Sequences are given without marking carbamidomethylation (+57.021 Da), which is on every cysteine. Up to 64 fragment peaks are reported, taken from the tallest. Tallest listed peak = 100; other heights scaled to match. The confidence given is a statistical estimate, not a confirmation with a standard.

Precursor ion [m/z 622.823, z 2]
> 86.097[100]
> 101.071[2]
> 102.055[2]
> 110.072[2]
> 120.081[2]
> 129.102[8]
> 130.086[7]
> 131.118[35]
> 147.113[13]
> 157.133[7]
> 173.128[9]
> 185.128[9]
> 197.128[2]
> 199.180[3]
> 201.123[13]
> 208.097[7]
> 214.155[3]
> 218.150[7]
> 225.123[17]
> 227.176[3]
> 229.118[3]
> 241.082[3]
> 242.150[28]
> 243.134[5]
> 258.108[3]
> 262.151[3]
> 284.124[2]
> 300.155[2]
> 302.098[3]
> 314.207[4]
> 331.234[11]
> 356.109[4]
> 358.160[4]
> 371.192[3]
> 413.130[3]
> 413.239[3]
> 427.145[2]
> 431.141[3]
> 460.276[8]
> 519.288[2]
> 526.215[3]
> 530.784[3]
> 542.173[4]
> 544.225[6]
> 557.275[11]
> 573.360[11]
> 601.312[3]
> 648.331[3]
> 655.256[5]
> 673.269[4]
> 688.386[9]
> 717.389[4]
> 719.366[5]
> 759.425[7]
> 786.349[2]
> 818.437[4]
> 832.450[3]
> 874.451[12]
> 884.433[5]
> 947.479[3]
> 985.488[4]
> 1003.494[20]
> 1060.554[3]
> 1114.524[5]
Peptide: LQEDADLELAK
Probability correct: 0.99
Modified residues: none
Matched intensity: 71%
Bonds covered: 9 of 10
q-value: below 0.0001
Taxon: Dicentrarchus labrax
Measured neutral mass: 1243.631 Da
Order taken from the database: L1-Q2
What each peak is:
86.10 immonium L/I
101.07 immonium Q
102.06 immonium E
129.10 y1-18
130.09 y1-17
147.11 y1
157.13 LA-28 internal
185.13 LA internal
201.12 y2-17
214.16 a2
218.15 y2
225.12 b2-17
229.12 DL internal
242.15 b2
243.13 LE internal
258.11 QE internal
300.16 ADL internal
302.10 DAD internal
314.21 y3-17
331.23 y3
358.16 DLE internal
371.19 b3
431.14 EDAD internal
460.28 y4
557.28 y10-18^2+
573.36 y5
655.26 b6-17
688.39 y6
759.43 y7
874.45 y8
985.49 y9-18
1003.49 y9
1114.52 y10-17

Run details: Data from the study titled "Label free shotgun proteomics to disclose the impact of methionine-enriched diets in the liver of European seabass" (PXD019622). Derived from Dicentrarchus labrax. Sample conditions: material: liver; time: 85 days of feeding. Digestion was done with trypsin. Spectra were acquired on Q Exactive.